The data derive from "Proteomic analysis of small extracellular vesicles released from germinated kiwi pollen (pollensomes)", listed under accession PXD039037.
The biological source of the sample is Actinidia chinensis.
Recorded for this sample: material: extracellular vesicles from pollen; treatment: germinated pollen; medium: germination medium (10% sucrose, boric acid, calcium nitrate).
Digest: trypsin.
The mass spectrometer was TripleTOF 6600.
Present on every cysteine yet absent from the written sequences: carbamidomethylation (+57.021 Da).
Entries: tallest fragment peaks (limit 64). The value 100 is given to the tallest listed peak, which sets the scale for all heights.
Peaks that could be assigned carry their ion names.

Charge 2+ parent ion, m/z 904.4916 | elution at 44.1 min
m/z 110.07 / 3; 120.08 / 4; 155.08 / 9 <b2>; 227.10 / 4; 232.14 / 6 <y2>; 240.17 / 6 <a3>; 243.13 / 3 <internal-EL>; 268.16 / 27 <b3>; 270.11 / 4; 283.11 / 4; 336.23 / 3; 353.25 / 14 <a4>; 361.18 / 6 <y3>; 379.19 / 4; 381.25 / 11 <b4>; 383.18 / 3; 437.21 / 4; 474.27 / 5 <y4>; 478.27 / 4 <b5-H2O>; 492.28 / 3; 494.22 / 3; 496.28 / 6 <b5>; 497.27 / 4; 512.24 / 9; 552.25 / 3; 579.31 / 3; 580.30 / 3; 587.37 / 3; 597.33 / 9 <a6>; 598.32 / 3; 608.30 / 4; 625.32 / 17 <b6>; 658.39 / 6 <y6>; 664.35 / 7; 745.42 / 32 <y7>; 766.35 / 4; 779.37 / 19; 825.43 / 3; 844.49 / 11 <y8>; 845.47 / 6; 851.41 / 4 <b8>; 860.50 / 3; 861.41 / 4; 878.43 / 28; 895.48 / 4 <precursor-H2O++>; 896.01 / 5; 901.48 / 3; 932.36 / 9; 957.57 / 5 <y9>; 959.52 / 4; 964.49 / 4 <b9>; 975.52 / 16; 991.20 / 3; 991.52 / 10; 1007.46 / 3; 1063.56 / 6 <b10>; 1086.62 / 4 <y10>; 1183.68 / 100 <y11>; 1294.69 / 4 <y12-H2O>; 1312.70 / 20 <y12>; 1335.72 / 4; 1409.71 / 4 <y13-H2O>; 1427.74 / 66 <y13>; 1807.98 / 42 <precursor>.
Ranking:
* GPLIDEPELVSALLEGR	0.99
Chemical formula: C80H134N20O27
Precursor error: -2.3 ppm
Share of listed intensity explained: 68%
Bond coverage: 13 of 16
Observed mass: 1806.969 Da
Stretches of unproven order: G1-P2, A12-L13, G16-R17